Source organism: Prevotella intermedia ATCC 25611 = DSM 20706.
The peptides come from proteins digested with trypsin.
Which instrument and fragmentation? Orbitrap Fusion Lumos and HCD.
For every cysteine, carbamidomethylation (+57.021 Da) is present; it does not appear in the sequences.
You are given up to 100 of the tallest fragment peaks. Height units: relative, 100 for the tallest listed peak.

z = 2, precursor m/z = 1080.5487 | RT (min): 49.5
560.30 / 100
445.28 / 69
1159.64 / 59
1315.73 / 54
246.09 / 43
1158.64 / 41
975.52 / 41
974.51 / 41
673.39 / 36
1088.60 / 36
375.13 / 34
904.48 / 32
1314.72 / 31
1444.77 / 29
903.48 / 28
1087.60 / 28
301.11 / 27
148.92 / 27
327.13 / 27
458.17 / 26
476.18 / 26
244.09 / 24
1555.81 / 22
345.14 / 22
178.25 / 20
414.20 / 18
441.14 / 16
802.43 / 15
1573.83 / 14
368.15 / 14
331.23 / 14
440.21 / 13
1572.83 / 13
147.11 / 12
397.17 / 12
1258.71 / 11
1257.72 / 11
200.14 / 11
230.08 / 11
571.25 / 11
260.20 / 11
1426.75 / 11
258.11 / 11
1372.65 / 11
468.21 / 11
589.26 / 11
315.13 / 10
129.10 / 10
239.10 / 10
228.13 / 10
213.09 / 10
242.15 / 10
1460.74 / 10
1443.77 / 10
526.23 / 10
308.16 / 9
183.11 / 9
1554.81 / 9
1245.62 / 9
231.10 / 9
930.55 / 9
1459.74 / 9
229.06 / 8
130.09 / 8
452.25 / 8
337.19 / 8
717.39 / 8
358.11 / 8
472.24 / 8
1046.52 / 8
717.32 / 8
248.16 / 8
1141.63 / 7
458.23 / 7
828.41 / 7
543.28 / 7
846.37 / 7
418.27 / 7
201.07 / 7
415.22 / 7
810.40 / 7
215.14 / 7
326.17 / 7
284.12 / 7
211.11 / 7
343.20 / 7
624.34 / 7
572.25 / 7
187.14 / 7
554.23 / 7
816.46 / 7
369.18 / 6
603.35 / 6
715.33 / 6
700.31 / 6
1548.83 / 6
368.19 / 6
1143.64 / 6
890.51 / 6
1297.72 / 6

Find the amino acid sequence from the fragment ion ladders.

The precursor ion (m/z 1080.5487, charge 2+) has a neutral mass of 2159.083 Da.

From the C-terminus, the y series, with water plus one proton (19.018) as its origin:
y1 147.11: +128.09 = K
y2 260.20: +113.09 = L/I
y3 331.23: +71.03 = A
y4 445.28: +114.05 = N
y5 560.30: +115.02 = a mass that would fit D
y6 673.39: +113.09 = L/I
y7 802.43: +129.04 = E
y8 903.48: +101.05 = T
y9 974.51: +71.03 = A
y10 1087.60: +113.09 = L/I
y11 1158.64: +71.04 = A
y13 1314.72: +156.08 = a gap (could be G + V, in either order)
y14 1443.77: +129.05 = E
Subtract the last y ion from the whole peptide (MH+): 716.32 = residues left unassigned

With a proton (1.007) as the starting point, the b ladder from the N-terminus reads:
b2 246.09: +245.08 = a gap (could be M + N, in either order)
b3 375.13: +129.04 = E
b4 476.18: +101.05 = T
b5 589.26: +113.08 = L/I
b6 717.32: +128.06 = Q
b7 846.37: +129.05 = E

The steps fix [245.08 Da]ETLQE[156.08 Da]ALATEL[115.02 Da]NALK, where a mass stands for residues that they leave open. L is written for L/I.

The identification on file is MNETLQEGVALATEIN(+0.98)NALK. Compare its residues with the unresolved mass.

MN accounts for the 245.08 gap (calc. 245.083).
GV accounts for the 156.08 gap (calc. 156.090).
N(+0.98) accounts for the 115.02 gap (calc. 115.027).
Calculated mass 2159.078 Da; observed 2159.083 Da.

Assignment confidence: 0.95
Peak labels:
m/z 560.30: y5
m/z 445.28: y4
m/z 246.09: b2
m/z 1158.64: y11
m/z 975.52: y9 M+1
m/z 974.51: y9
m/z 673.39: y6
m/z 1088.60: y10 M+1
m/z 375.13: b3
m/z 904.48: y8 M+1
m/z 1314.72: y13
m/z 903.48: y8
m/z 1087.60: y10
m/z 301.11: int. N(+0.98)NA
m/z 327.13: int. NET-H2O
m/z 458.17: b4-H2O
m/z 476.18: b4
m/z 244.09: int. NE
m/z 345.14: int. NET
m/z 414.20: int. QEGV
m/z 802.43: y7
m/z 331.23: y3
m/z 147.11: y1
m/z 230.08: int. N(+0.98)N
m/z 571.25: b5-H2O
m/z 260.20: y2
m/z 1426.75: y14-NH3
m/z 258.11: int. QE
m/z 589.26: b5
m/z 315.13: int. QEG
m/z 129.10: y1-H2O
m/z 228.13: int. GVA
m/z 213.09: int. ET-H2O
m/z 242.15: int. LQ
m/z 1443.77: y14
m/z 1554.81: y15-NH3
m/z 231.10: int. ET
m/z 229.06: b2-NH3
m/z 130.09: y1-NH3
m/z 358.11: b3-NH3
m/z 472.24: int. ETLQ
m/z 717.32: b6
m/z 458.23: int. NETL
m/z 543.28: y5-NH3
m/z 846.37: b7
m/z 415.22: int. LATE
m/z 215.14: int. TL
m/z 343.20: int. TLQ
m/z 187.14: int. TL-CO